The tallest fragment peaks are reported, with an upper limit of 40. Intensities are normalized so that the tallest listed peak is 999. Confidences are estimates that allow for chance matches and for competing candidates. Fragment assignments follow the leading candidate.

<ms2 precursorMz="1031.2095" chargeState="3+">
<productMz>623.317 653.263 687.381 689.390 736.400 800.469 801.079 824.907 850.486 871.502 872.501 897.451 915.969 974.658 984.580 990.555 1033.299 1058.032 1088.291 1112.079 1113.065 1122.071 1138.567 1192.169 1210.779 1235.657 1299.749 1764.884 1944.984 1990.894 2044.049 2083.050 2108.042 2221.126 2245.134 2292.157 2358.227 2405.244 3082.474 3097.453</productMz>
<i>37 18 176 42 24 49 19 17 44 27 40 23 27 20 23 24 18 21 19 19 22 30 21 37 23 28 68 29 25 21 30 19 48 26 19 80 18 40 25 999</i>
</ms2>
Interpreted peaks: 687.381 is y6 | 800.469 is y7 +I | 871.502 is y8 +A | 984.580 is y9 +L | 1299.749 is y12 +PAF | 915.969 is y16(2+) | 1944.984 is y17 +N | 2044.049 is y18 +V | 1058.032 is y19(2+) +A | 1122.071 is y20(2+) +Q | 623.317 is b5 | 736.400 is b6 +L | 2108.042 is b18 | 2221.126 is b19 +L | 2292.157 is b20 +A | 2405.244 is b21 +I | 1113.065 is y20-H2O(2+)
Leading candidate: TNFFLLLQAVNSHC(+57.02)FPAFLAIPPAQFK, 0.90
PTMs: carbamidomethylation on C14; Error: -2.8 ppm; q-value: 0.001; Taxon: Mus musculus

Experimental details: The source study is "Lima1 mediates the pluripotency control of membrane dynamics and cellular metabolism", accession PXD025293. The biological source of the sample is Mus musculus. The study examines the role of Lima1 in mouse embryos and pluripotent stem cells, including its control by the naive pluripotency circuit and its function in membrane blebbing and mitochondrial energetics. This proteomics dataset identifies potential Lima1 interactors by proximity-dependent biotinylation followed by enrichment of biotinylated peptides. Conditions of this sample: treatment: proximity-dependent biotinylation of Lima1 interactors; extract: anti-biotin antibody enrichment of biotinylated peptides. Proteins were proteolysed with trypsin. Measurements were performed with timsTOF Pro as the instrument. Note that fragments of known charge are reported as if singly charged.